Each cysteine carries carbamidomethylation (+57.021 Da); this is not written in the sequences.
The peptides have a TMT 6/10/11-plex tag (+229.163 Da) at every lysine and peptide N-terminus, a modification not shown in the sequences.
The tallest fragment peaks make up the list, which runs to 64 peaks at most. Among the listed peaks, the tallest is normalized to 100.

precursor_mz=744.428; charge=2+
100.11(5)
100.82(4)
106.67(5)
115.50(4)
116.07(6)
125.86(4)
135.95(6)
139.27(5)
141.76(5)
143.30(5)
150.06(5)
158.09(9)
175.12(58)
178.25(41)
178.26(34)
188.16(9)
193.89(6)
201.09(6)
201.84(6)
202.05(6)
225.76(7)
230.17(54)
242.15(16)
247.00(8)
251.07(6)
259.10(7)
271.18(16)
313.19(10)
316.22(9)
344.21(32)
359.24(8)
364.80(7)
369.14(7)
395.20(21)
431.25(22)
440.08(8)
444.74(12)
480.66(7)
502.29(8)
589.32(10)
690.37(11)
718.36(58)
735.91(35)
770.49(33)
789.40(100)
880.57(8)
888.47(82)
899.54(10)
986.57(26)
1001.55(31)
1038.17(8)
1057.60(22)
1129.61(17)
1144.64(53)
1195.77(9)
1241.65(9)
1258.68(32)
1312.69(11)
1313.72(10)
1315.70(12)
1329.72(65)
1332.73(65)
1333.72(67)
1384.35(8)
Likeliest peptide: NSASEAVLQALR
Estimated confidence: 0.99
Chemical formula: C60[13C]4H111N18[15N]O21
Bonds covered: 10 of 11
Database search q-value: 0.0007
Protein's organism: Desulfitobacterium hafniense
Measured neutral mass: 1486.841 Da
Order not fixed by the main ion series: A10-L11
Peaks accounted for: 175.12 is y1, 359.24 is y3, 770.49 is y7, 899.54 is y8, 986.57 is y9, 1057.60 is y10, 1144.64 is y11, 344.21 is b1, 431.25 is b2, 502.29 is b3, 589.32 is b4, 718.36 is b5, 789.40 is b6, 888.47 is b7, 1001.55 is b8, 1129.61 is b9, 158.09 is y1-NH3, 271.18 is y2-NH3, 316.22 is a1, 690.37 is a5, 735.91 is parent-NH3(2+), 201.09 is int(EA), 242.15 is int(LQ), 313.19 is int(LQA), 230.17 is whole tag

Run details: Origin (species): Desulfitobacterium hafniense DCB-2. Digestion protease: trypsin. Instrument = Orbitrap Fusion Lumos; fragmentation = HCD.